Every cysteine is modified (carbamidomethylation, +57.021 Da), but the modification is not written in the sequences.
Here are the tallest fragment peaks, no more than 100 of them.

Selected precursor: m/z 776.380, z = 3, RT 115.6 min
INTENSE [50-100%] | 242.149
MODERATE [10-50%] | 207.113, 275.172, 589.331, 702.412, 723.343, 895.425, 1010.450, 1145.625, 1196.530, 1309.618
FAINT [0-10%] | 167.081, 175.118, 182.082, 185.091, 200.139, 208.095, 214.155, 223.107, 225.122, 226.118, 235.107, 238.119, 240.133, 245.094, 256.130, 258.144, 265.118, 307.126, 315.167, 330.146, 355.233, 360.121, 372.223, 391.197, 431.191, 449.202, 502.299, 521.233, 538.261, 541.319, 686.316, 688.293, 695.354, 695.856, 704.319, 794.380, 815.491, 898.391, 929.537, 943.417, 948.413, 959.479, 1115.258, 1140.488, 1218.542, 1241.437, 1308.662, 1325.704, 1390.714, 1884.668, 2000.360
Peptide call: YAPSYTPSAPM[Oxidation]DTNLLSNIQK (prob. 90%)
Formula: C102H159N25O35S
Monoisotopic mass: 2326.1151 Da
Explained intensity: 28%
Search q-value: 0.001
Protein: Vacuolar protein sorting-associated protein 51 homolog (Vps51, Q3UVL4)
Residues: 660-680
Protein's organism: Mus musculus
Measured neutral mass: 2326.118 Da
Ions assigned: 589.331 y5 | 702.412 y6 | 207.113 a2 | 1145.625 y10 | 275.172 y2 | 449.202 internal-PSYT | 929.537 y8 | 360.121 internal-PM[Oxidation]D | 815.491 y7 | 695.856 y12 2+ isotope | 258.144 y2-NH3 | 695.354 y12 2+ | 688.293 internal-PM[Oxidation]DTNL | 1325.704 y12-CH4SO | 238.119 internal-APS-H2O | 315.167 internal-LSN | 502.299 y4 | 235.107 b2 | 256.130 internal-APS

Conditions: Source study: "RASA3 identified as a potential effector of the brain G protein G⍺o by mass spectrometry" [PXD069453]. This one is from Mus musculus. Recorded for this sample: material: whole brain lysate immunoprecipitate; treatment: control IgG IP; extract: gel plug in-gel tryptic digest. Digest: trypsin. Acquisition: HCD on Q Exactive Plus.